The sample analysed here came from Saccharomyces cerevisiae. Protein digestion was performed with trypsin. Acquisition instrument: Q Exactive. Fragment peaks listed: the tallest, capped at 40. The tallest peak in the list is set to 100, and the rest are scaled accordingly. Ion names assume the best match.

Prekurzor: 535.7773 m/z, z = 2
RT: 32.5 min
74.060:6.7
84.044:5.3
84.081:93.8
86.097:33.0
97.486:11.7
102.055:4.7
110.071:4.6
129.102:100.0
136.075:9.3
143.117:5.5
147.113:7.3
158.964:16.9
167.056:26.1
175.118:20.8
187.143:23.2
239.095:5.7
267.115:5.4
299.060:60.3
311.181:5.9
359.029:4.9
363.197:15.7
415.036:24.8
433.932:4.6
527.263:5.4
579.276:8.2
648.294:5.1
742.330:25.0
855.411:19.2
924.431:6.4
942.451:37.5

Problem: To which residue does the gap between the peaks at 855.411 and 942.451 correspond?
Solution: The separation is 87.040, consistent with serine (S) at residue mass 87.032.

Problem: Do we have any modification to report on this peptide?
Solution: Yes, it is modified: deamidation on N6.

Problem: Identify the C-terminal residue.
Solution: Arginine, symbol R.

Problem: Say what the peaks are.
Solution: y1 +R at 175.118 | y3 +TS at 363.197 | y5 +TN[Deamidated] at 579.276 | y6 +Y at 742.330 | y7 +L at 855.411 | y8 +S at 942.451 | y8-H2O at 924.431 | precursor-NH3^2+ at 527.263 | imm(T) at 74.060 | imm(K-NH3) at 84.081 | imm(L/I) at 86.097 | imm(Y) at 136.075

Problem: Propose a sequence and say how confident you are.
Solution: KSLYTN[Deamidated]TSR, probability 98%